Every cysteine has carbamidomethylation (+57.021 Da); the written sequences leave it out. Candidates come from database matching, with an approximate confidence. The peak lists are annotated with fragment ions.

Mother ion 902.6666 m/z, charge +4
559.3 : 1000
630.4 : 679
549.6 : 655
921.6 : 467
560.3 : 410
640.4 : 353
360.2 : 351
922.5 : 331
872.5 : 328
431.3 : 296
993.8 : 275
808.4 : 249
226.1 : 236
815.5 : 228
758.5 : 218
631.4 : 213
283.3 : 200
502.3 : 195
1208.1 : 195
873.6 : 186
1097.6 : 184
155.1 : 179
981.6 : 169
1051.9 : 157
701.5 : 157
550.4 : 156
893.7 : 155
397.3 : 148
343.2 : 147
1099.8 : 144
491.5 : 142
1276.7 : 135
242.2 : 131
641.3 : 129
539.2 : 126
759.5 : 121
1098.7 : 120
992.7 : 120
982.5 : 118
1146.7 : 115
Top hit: no reliable match
Precursor neutral mass: 3606.637 Da

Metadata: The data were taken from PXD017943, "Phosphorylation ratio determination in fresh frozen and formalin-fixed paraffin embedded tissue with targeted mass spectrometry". Species sampled: Homo sapiens. The sample: material: fresh frozen brain tissue; clinical group: glioblastoma multiforme. These spectra were measured on Orbitrap Fusion Lumos. Fragment m/z values are accurate only to about 0.5.